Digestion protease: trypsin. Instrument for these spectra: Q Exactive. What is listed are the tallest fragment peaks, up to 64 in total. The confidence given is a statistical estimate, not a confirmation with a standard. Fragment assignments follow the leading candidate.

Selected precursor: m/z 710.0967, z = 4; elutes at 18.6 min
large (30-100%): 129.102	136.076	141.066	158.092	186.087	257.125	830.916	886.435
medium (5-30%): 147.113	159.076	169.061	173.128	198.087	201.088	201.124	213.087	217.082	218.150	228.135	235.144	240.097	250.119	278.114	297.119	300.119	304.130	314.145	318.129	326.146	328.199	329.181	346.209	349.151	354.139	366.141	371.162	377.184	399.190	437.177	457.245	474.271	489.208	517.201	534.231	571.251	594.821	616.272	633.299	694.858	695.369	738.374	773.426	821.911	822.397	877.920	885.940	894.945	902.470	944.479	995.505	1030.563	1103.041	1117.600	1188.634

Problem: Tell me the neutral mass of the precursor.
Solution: Taking the proton mass 1.00728 off the m/z and then multiplying by 4 gives 2836.358 Da.

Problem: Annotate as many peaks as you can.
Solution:
ion	m/z
y1	147.113
y2	218.150
y3	346.209
y4	474.271
y7	773.426
y8	902.470
y9	1030.563
y10	1117.600
y11	1188.634
y11^2+	594.821
y13^2+	694.858
y14^2+	738.374
y16^2+	830.916
y17^2+	894.945
y18^2+	944.479
y21^2+	1103.041
b2	186.087
b3	257.125
b5	534.231
b6	633.299
y1-H2O	129.102
y2-NH3	201.124
y3-H2O	328.199
y3-NH3	329.181
y4-NH3	457.245
y16-H2O^2+	821.911
y16-NH3^2+	822.397
y17-H2O^2+	885.940
y17-NH3^2+	886.435
b2-NH3	169.061
b3-NH3	240.097
b4-NH3	354.139
b5-NH3	517.201
b6-NH3	616.272
a2	158.092
int(SA-H2O)	141.066
int(SA)	159.076
int(AE)	201.088
int(SE)	217.082
int(VQ)	228.135
int(NY-CO)	250.119
int(NY)	278.114
int(SET-H2O)	300.119
int(QGQ)	314.145
int(SET)	318.129
int(ANY)	349.151
int(NYV)	377.184
Y immonium	136.076

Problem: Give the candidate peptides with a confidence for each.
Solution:
* NAANYVSETVQGQSAEASKEGNKQQAK | 0.99

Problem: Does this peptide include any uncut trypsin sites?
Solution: The missed-cleavage count is 2, with no cut after K19 and K23.

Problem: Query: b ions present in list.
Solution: b2, b3, b5 and b6.